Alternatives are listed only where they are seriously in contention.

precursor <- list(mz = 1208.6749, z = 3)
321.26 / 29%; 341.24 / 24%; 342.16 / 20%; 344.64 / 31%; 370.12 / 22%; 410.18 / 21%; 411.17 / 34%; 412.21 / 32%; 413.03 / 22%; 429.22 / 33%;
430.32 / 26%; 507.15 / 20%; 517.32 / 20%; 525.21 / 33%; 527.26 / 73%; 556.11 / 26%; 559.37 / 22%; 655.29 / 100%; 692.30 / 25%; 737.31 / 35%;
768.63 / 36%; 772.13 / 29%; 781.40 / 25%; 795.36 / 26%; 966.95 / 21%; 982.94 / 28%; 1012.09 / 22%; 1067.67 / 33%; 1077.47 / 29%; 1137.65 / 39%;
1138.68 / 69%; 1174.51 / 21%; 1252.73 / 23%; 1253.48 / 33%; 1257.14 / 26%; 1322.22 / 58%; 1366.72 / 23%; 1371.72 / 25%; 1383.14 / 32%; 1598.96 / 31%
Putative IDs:
1. SAGNVILVIDEVHTLIGAGAAEGAIDAANILKPALAR - probable
Modifications: none; Elemental formula: C160H271N45O50; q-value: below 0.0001; Organism: Trichodesmium erythraeum; Stretches of unproven order: S1-V5, I6-D10, V12-L15, I16-I25, A27-I30, L31-K32, P33-R37
Assigned peaks:
341.24	y3-H2O
411.17	b5-H2O
429.22	b5
525.21	b6-NH3
527.26	y5
655.29	y6 or b7
737.31	b8-NH3
768.63	y7
781.40	b15++
966.95	y21-H2O++ or y21-NH3++
1137.65	y11
1252.73	y12
1257.14	y26++
1322.22	y27++

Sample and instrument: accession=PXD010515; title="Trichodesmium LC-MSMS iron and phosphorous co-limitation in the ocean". Sampled organism(s): Trichodesmium erythraeum IMS101. Recorded for this sample: strain: IMS101. Digestion was done with trypsin. Data acquired on Orbitrap Fusion. Fragment tolerance: 0.5 m/z.